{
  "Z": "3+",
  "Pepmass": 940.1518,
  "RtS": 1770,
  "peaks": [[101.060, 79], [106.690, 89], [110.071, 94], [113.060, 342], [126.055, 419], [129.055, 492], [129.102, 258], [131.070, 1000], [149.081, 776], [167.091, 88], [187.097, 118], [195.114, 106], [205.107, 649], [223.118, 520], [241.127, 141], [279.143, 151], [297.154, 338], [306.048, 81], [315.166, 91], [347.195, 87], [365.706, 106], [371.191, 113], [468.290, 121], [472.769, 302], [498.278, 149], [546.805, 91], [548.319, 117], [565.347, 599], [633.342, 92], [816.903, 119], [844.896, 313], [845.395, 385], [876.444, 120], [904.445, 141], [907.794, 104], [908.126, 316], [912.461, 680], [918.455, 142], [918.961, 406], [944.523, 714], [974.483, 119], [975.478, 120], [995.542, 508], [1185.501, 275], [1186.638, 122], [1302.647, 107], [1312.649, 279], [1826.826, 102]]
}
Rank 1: PPPGRQPPPAPPEQADGNAPGPQPPPVR
Confidence: good, 90%
Modified residues: none
Formula: C125H192N38O37
Precursor error: +0.9 ppm
Intensity explained: 32%
Bond coverage: 9 of 27
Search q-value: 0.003
Precursor neutral mass: 2817.434 Da
Termini: one end was not made by the enzyme
Order taken from the database: P3-Q6, P8-A10, P12-D16, G17-A19, P20-Q23, P25-R28
Fragment assignments:
- 195.114: b2+
- 365.706: b7++
- 468.290: y4+
- 472.769: y9++
- 498.278: b10++
- 546.805: b11++
- 548.319: y5-NH3+
- 565.347: y5+
- 633.342: b6+
- 816.903: b16++
- 912.461: y18++
- 944.523: y9+
- 995.542: b10+
- 1186.638: y12+
- 1312.649: y26++

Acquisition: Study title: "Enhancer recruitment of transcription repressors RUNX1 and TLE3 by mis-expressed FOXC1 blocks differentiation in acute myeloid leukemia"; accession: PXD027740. The biological material was derived from Homo sapiens. Peptides were generated by digestion with trypsin. Recorded with HCD fragmentation (instrument: Q Exactive).